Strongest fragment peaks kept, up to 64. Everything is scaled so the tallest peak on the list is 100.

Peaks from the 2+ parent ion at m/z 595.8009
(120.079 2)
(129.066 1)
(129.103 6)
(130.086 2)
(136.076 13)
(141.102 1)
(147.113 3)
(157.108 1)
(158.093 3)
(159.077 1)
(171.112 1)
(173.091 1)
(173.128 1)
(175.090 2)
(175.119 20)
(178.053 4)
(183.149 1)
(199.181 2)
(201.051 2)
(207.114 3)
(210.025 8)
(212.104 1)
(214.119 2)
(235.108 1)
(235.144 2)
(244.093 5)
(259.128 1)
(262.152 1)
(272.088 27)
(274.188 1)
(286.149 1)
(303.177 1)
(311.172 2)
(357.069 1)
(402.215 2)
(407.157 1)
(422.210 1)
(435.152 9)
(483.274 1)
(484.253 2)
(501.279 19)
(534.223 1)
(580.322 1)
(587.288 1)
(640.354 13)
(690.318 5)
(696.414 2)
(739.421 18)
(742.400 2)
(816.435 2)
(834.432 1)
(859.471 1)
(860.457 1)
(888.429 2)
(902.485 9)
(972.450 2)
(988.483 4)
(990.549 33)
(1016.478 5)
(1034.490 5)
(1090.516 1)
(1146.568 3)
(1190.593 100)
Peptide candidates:
- [Formyl]-GDAYVRPTQR (good)
Formula: C50H79N17O17
Calculated monoisotopic mass: 1189.5840 Da
Mass error: +2.7 ppm
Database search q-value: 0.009
Observed mass: 1189.587 Da
What each peak is:
imm(Y): 136.076
y1-H2O: 157.108
y1-NH3: 158.093
y1: 175.119
b2: 201.051
internal AY-CO: 207.114
internal AY: 235.108
a3: 244.093
b3: 272.088
y2-NH3: 286.149
y2: 303.177
a4: 407.157
b4: 435.152
y4-NH3: 484.253
y4: 501.279
b5: 534.223
parent-NH3^2: 587.288
y5-NH3: 640.354
b6: 690.318
y6-NH3: 739.421
b8: 888.429
y7-NH3: 902.485
a9: 988.483
y8: 990.549
b9: 1016.478
parent: 1190.593

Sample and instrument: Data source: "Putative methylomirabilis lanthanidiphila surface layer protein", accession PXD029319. Organism of origin: Candidatus Methylomirabilis lanthanidiphila. Sample details: material: enriched S-layer patches from bioreactor enrichment culture; medium: nitrite mineral medium with methane; extract: S-layer enrichment (SDS boiling, ultracentrifugation). Protein cleavage by trypsin. Mass spectrometer used: Q Exactive.